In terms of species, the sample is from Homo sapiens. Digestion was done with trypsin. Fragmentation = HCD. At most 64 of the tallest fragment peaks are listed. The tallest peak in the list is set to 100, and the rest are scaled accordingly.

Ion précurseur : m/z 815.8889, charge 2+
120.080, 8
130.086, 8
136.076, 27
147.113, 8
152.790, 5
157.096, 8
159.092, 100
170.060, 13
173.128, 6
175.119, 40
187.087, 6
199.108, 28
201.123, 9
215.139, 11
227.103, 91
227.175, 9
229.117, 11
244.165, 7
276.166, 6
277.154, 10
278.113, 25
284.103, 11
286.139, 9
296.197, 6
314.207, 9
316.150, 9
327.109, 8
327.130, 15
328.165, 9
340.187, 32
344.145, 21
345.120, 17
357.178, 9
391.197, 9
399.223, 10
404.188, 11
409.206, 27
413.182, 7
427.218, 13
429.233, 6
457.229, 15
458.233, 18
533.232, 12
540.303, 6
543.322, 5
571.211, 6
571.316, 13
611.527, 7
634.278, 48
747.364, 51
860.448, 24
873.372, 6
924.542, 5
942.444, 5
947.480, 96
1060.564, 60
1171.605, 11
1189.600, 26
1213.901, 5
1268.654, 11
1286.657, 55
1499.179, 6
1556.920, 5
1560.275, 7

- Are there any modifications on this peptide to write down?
  Yes, specifically carbamylation on the N-terminus.

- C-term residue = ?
  The residue is arginine (R).

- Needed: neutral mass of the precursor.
  A neutral mass of 1629.763 Da follows from (m/z − 1.00728) × 2.

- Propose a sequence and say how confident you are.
  [Carbamyl]-DWPEISLLTENDR
Assignment confidence: 99%

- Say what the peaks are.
  159.09: immonium W | 947.48: y8 | 227.10: PE internal | 1060.56: y9 | 1286.66: y11 | 747.36: y6 | 634.28: y5 | 175.12: y1 | 340.19: PEI internal | 199.11: PE-28 internal | 1189.60: y10 | 860.45: y7 | 345.12: b2 | 427.22: PEIS internal | 533.23: y4 | 404.19: y3 | 215.14: LT internal | 1268.65: y11-18 | 1171.61: y10-18 | 201.12: IS internal | 314.21: ISL internal | 227.18: LL internal | 327.11: b2-18 | 413.18: WPE internal | 173.13: IS-28 internal | 296.20: ISL-18 internal | 540.30: PEISL internal | 571.21: b4

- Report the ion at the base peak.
  mz=159.092; ion=immonium W; description=the immonium ion of tryptophan

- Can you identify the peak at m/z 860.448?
  m/z 860.448 is identified as y7, representing the last 7 residues (LLTENDR), charge 1+.

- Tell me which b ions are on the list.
  b2 and b4.